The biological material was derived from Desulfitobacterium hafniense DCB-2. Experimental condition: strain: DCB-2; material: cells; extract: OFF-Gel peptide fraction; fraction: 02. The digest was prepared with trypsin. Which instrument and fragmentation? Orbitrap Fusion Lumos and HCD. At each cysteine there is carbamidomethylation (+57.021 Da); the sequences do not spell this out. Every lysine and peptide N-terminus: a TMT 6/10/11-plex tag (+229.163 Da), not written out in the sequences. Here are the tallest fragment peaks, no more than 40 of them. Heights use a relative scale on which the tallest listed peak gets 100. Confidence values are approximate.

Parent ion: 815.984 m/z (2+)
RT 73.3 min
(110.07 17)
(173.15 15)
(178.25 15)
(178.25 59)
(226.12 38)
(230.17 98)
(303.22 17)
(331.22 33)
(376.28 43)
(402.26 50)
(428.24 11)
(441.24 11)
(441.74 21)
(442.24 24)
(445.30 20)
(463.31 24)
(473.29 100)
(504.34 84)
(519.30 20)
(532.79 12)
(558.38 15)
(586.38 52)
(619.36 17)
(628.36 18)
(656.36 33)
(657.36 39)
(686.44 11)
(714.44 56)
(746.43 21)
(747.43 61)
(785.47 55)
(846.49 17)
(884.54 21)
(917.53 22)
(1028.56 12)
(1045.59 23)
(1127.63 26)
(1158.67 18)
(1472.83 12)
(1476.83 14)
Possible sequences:
1. TAAIQAVQDGAK, 99%
Elemental formula: C65[13C]8H125N17[15N]2O22; Intensity explained: 68%; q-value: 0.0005; Source protein: Urocanate reductase (Dhaf_4309, B8FUP4); Position in protein: 56-67; Neutral mass: 1629.953 Da; Specificity: one end was not made by the enzyme
Peak annotations:
473.29,b3+
230.17,cleaved tag
504.34,y3+
747.43,y5+
714.44,b5+
785.47,b6+
586.38,b4+
402.26,b2+
376.28,y1+
331.22,b1+
1127.63,b9+
1045.59,y8+
917.53,y7+
884.54,b7+
445.30,a3+
1158.67,y9+
619.36,y4+
846.49,y6+
303.22,a1+
558.38,a4+
1028.56,y8-NH3+
686.44,a5+